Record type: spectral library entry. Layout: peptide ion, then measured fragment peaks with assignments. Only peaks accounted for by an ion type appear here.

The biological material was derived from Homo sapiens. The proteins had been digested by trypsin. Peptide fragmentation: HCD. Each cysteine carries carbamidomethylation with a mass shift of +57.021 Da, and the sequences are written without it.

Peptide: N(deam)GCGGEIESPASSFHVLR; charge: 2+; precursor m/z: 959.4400
BEGIN PEAKS
133.044; 7.6 immonium C(cam)
175.120; 34.9 y1
244.094; 6.5 int(GGE)
275.082; 7.1 int(GCG)
288.203; 8.9 y2
333.088; 7.8 b3
387.275; 7.7 y3
447.132; 7.1 b5
524.331; 8.2 y4
558.161; 10.3 b6-H2O
576.169; 11.5 b6
845.474; 12.9 y7
916.496; 9.2 y8
1013.556; 100.0 y9
1100.592; 79.0 y10
1212.595; 11.0 y11-NH3
1229.633; 46.7 y11
1230.637; 54.1 y11 13C
1342.709; 36.8 y12
END PEAKS
How sure: 99%

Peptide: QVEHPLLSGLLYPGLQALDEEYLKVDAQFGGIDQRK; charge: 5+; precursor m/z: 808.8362
BEGIN PEAKS
120.082; 7.7 immonium F
129.103; 12.4 y1-H2O
136.077; 50.8 immonium Y
155.083; 16.4 int(PG)
268.168; 12.9 int(PGL)
396.228; 15.9 int(PGLQ)
431.277; 29.8 y3
467.266; 11.1 int(PGLQA)
472.257; 14.0 b9-H2O++
481.263; 12.8 b9++
528.801; 6.1 b10-H2O++
529.298; 6.3 b10-H2O++ 13C
537.806; 24.2 b10++
546.305; 7.4 y4
560.306; 6.9 y10++
580.351; 10.9 int(PGLQAL)
594.349; 9.4 b11++
667.358; 7.4 y12++
716.412; 7.7 y6
731.400; 10.6 y13++
773.433; 22.2 y7
817.464; 7.5 b7
869.473; 7.7 y15++
897.473; 100.0 y24+++
920.503; 15.3 y8
943.508; 7.1 b9-H2O
944.501; 10.6 b9-NH3
951.835; 16.9 y25+++
961.518; 26.9 b9
998.519; 10.5 y17++
1048.559; 5.9 y9
1056.036; 17.5 y18++
1056.540; 25.9 y18++ 13C
1057.572; 19.0 b10-NH3
1074.604; 43.8 b10
1112.577; 15.7 y19++
1119.601; 9.3 y10
1148.097; 21.2 y20++
1169.681; 6.4 b11-H2O
1170.668; 14.6 b11-NH3
1187.689; 37.0 b11
1203.610; 7.5 y21-NH3++
1212.128; 9.4 y21++
1234.628; 11.3 y11
1350.755; 16.8 b12
END PEAKS
How sure: 99%